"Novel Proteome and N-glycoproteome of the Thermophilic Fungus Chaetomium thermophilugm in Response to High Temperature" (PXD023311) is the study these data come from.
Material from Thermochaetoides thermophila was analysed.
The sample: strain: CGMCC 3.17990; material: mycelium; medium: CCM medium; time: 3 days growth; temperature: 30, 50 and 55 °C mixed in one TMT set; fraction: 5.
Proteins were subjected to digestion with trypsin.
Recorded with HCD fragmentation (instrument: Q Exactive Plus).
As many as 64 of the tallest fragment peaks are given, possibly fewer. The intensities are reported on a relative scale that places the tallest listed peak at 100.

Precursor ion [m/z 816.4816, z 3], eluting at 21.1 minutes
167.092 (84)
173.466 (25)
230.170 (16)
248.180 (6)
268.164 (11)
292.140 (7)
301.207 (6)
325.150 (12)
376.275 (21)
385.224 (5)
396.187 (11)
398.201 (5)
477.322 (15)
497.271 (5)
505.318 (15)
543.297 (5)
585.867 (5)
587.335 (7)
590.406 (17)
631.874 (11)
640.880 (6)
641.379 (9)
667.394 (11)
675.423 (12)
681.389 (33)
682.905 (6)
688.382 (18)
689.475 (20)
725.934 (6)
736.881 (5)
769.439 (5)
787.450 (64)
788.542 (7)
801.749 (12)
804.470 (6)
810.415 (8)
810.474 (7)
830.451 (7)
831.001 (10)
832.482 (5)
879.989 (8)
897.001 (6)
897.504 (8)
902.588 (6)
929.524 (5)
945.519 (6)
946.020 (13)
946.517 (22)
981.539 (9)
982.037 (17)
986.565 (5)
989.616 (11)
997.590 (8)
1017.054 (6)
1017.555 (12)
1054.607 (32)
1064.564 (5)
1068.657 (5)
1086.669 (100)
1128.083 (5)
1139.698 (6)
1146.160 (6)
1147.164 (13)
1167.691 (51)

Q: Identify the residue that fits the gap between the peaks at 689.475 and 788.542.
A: The peaks are 99.067 apart, matching valine (V) with residue mass 99.068.

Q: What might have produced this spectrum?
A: (tmt)-ATGQTVPIGIH(cam)PSNVVITK(tmt)
Probability correct: 90%
Runners-up: none

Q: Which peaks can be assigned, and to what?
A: 230.17 -> intact tag, 268.16 -> int. PIG, 292.14 -> int. H(cam)P, 301.21 -> b1, 376.28 -> y1, 398.20 -> int. PSNV, 477.32 -> y2, 497.27 -> int. PSNVV, 587.34 -> b4, 590.41 -> y3, 631.87 -> y9-H2O++, 640.88 -> y9++, 641.38 -> y9++ iso1, 681.39 -> b11++, 688.38 -> b5, 689.48 -> y4, 725.93 -> y11++, 769.44 -> b6-H2O, 787.45 -> b6, 788.54 -> y5, 810.47 -> precursor-H2O+++, 830.45 -> b14++, 831.00 -> y13++, 879.99 -> b15++, 902.59 -> y6, 929.52 -> b16++, 986.57 -> y16-NH3++, 989.62 -> y7, 997.59 -> b8, 1054.61 -> b9, 1068.66 -> y8-H2O, 1086.67 -> y8, 1139.70 -> a10, 1167.69 -> b10

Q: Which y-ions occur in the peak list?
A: y1, y2, y3, y4, y5, y6, y7, y8, y9, y11 and y13.

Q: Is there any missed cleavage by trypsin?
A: No, none.